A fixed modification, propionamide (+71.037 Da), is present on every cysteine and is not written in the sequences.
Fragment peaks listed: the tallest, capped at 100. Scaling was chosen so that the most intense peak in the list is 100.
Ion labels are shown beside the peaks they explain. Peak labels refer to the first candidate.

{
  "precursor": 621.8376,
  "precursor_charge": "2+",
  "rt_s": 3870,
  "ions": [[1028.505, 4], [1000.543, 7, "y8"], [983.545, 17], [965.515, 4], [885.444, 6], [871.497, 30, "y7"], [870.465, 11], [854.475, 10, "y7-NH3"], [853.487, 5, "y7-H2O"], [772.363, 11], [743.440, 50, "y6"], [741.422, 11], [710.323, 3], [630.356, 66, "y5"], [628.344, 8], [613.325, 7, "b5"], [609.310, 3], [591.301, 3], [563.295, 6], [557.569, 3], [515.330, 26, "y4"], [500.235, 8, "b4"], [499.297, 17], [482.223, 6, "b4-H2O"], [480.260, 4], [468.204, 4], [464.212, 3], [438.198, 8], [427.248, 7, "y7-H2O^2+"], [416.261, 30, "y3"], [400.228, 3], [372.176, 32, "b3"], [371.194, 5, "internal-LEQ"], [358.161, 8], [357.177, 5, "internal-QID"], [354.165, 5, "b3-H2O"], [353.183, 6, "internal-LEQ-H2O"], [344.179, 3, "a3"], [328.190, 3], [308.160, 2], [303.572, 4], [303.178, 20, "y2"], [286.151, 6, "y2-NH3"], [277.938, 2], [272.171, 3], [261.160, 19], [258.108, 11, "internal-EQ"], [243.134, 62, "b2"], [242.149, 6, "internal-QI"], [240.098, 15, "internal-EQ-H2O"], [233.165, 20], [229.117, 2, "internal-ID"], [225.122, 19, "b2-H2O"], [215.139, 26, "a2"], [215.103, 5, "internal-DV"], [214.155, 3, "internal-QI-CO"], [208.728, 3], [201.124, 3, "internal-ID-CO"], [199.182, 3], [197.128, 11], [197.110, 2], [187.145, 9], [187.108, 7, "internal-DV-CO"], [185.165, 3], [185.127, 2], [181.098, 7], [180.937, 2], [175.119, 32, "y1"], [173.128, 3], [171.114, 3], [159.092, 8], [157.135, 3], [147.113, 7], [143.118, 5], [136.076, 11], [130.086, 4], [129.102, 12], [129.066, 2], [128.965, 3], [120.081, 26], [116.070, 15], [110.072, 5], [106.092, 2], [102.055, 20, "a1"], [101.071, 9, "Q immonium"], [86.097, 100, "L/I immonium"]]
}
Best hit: (fo)-TLEQIDVIQR
Confidence: 0.85
Modifications: formylation on the N-terminus
Chemical formula: C53H91N15O19
Error: -0.7 ppm
Intensity explained: 66%
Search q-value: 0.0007
Protein: Dipeptidase 1 (DPEP1, Q3SZM7)
Residues: 98-107
Species: Bos taurus
Observed mass: 1241.661 Da
Order taken from the database: T1-L2

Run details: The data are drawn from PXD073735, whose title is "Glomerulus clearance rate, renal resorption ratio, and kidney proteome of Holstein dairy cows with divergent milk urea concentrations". Sample organism: Bos taurus. Sample conditions: strain: German Holstein; material: kidney cortex and medulla; medium: total mixed ration, 15% crude protein. The protease used was trypsin. Instrument of acquisition: Q Exactive HF.